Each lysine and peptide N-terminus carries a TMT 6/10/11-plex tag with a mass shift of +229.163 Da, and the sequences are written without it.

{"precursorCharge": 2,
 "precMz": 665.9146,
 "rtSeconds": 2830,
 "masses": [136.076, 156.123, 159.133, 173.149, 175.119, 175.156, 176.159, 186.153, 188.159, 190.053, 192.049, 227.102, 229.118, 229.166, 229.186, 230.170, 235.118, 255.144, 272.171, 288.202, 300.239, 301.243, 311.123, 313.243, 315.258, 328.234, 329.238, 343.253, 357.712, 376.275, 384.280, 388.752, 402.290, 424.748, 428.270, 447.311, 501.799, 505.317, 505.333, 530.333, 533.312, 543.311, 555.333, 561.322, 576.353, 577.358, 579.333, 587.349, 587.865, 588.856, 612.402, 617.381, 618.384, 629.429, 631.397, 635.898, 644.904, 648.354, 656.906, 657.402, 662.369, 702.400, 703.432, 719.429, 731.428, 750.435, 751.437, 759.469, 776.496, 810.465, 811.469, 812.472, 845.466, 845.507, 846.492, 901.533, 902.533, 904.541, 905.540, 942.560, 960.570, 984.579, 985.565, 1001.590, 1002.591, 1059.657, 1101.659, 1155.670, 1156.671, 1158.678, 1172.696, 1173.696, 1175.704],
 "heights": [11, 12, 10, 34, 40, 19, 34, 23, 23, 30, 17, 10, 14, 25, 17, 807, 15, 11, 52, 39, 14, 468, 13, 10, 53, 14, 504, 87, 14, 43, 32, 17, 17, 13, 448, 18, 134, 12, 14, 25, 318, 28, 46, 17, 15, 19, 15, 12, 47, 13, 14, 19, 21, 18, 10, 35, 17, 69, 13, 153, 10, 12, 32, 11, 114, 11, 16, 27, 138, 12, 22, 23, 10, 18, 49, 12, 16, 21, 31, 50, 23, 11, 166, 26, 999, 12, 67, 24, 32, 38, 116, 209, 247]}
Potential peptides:
1. VPEFKPR (prob. 0.99)
Mods: only the fixed ones; Elemental formula: C57[13C]8H105N13[15N]2O14; Theoretical neutral mass: 1329.8175 Da; Precursor mass error: -2.1 ppm; Explained intensity: 57%; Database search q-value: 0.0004; From protein: E1 ubiquitin-activating enzyme (Uba1, Q8T0L3); Organism: Drosophila melanogaster; Observed mass: 1329.815 Da
Annotation: y1+ +R = 175.119, y2+ +P = 272.171, y3+ +K = 629.429, y4+ +F = 776.496, y4++ = 388.752, y5+ +E = 905.540, y6+ +P = 1002.591, y6++ = 501.799, b1+ +V = 329.238, b3+ +PE = 555.333, b4+ +F = 702.400, b5+ +K = 1059.657, b5++ = 530.333, y2-NH3+ = 255.144, y3-NH3+ = 612.402, y4-NH3+ = 759.469, y6-H2O+ = 984.579, y6-NH3+ = 985.565, a1+ = 301.243, p-H2O++ = 656.906, p-NH3++ = 657.402, internal PE = 227.102, internal FK = 505.333, internal PEFK = 731.428, cleaved tag = 230.170

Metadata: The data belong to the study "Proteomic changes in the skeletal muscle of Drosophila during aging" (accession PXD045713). The sample under study is from Drosophila melanogaster. Sample details: run type: fraction series; strain: w1118; material: thorax (skeletal muscle), male; mixed conditions: age 1 week and 8 weeks; fraction: 5. The protease used was trypsin. Instrument = Orbitrap Fusion; fragmentation = HCD.